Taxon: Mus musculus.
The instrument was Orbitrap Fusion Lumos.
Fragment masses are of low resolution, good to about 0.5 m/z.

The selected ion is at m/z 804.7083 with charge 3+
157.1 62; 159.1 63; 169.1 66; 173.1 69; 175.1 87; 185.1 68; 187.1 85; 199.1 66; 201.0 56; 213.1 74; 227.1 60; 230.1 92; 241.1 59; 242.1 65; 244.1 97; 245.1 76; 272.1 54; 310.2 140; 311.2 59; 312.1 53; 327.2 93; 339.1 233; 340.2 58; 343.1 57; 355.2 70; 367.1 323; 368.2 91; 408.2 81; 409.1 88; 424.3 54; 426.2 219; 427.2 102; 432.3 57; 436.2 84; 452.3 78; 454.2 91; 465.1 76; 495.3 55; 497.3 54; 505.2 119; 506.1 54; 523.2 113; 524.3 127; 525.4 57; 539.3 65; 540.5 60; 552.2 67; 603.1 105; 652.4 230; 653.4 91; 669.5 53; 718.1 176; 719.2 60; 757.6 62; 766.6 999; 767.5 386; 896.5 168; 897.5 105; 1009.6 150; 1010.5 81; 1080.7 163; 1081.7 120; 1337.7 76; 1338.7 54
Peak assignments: 175.1 = y1, 524.3 = y4, 652.4 = y6, 896.5 = y8, 1009.6 = y9, 1080.7 = y10, 1337.7 = y13, 669.5 = y13^2, 718.1 = y14^2, 766.6 = y15^2, 241.1 = b2, 408.2 = b3, 465.1 = b4, 552.2 = b5, 157.1 = y1-H2O, 757.6 = y15-H2O^2, 310.2 = b3-H3PO4, 367.1 = b4-H3PO4, 454.2 = b5-H3PO4, 213.1 = a2, 368.2 = b4-H3PO4+i, 525.4 = y4+i, 897.5 = y8+i, 1010.5 = y9+i, 1081.7 = y10+i, 1338.7 = y13+i
Leading candidate: [Gln->pyro-Glu]-QES[Phospho]GSSLEPPSGLALEDGAHVLR
Estimated probability: 75%
Alternative assignments: [Gln->pyro-Glu]-QESGS[Phospho]SLEPPSGLALEDGAHVLR (confidence 15%); [Gln->pyro-Glu]-QESGSS[Phospho]LEPPSGLALEDGAHVLR (confidence 5%)
Source protein: Trafficking protein particle complex subunit 10 (Trappc10, Q3TLI0)
Neutral mass: 2411.103 Da